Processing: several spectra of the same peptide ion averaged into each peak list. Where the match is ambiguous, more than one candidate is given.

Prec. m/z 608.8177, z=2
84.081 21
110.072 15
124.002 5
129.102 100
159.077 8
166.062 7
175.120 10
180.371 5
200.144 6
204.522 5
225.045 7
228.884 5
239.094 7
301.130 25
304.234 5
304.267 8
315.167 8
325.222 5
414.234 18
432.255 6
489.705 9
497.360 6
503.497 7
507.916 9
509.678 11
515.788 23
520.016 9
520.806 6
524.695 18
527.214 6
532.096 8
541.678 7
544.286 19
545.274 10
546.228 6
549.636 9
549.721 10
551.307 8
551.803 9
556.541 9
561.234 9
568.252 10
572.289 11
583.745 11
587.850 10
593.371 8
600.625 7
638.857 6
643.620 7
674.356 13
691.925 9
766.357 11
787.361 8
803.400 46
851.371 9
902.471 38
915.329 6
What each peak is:
| m/z | ion |
|---|---|
| 175.12 | y1 +R |
| 432.26 | y4 +TGV |
| 674.36 | y6 +NQ |
| 803.40 | y7 +E |
| 902.47 | y8 +V |
| 515.79 | y9^2 +K |
| 551.31 | y10^2 +A |
| 315.17 | b3 +DAK |
| 414.23 | b4 +V |
| 159.08 | a2 |
| 84.08 | Imm-K-17 |
| 551.80 | y10^2 iso1 |
Rank 1: DAKVENQTGVR
ID confidence: 99%
Lower-ranked matches: none
PTMs: none | Share of listed intensity explained: 30% | Source protein: Outer membrane usher protein FimD (fimD, P30130) | Position in protein: 728-738 | Taxon: Escherichia coli | Residues whose order the peaks leave open: N6-Q7, T8-V10

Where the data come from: Source species: Escherichia coli. Fragmentation: HCD.